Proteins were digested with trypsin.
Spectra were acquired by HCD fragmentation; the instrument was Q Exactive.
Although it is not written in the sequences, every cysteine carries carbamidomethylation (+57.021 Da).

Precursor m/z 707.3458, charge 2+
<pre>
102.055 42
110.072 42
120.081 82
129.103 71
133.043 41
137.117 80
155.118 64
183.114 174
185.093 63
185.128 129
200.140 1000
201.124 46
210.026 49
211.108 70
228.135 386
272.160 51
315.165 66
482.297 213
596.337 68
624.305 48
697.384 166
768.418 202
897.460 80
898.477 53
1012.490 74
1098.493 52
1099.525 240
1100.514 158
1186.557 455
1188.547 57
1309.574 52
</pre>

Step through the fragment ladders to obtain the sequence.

With m/z 707.3458 and charge 2+, the precursor has a neutral mass of 1412.677 Da.

y ions: C-terminus first, starting mass water plus a proton (19.018):
y1 185.128: +166.110 = R(+10.01)
y2 272.160: +87.032 = S
y4 482.297: +210.137 = a gap consistent with L/I + P
y5 596.337: +114.040 = N
y6 697.384: +101.047 = T
y7 768.418: +71.034 = A
y8 897.460: +129.042 = E
y9 1012.490: +115.030 = D
y10 1099.525: +87.035 = S
y11 1186.557: +87.032 = S
Step from the last y ion to MH+: 227.13 = a gap consistent with A + R, or L/I + N, or Q + V

The b ladder begins at 1.007 (a proton) and is read from the N-terminus:
b2 228.135: +227.128 = a gap consistent with A + R, or L/I + N, or Q + V
b3 315.165: +87.030 = S

Putting the steps together: {227.128}SSDEATN{210.137}SR[Label:13C(6)15N(4)]. This is not a full sequence.

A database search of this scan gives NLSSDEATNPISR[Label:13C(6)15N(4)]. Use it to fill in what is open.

227.128: NL, 227.127 by calculation
210.137: PI, 210.137 by calculation
Whole peptide: calculated 1412.677 Da, measured 1412.677.

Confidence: 99%
Matched peaks: a2 = 200.140; y11 = 1186.557; b2 = 228.135; y10 = 1099.525; y4 = 482.297; y7 = 768.418; internal LS-H2O = 183.114; y6 = 697.384; y1 = 185.128; y8 = 897.460; y9 = 1012.490; b2-NH3 = 211.108; y5 = 596.337; b3 = 315.165; y2 = 272.160; internal LS = 201.124; imm(E) = 102.055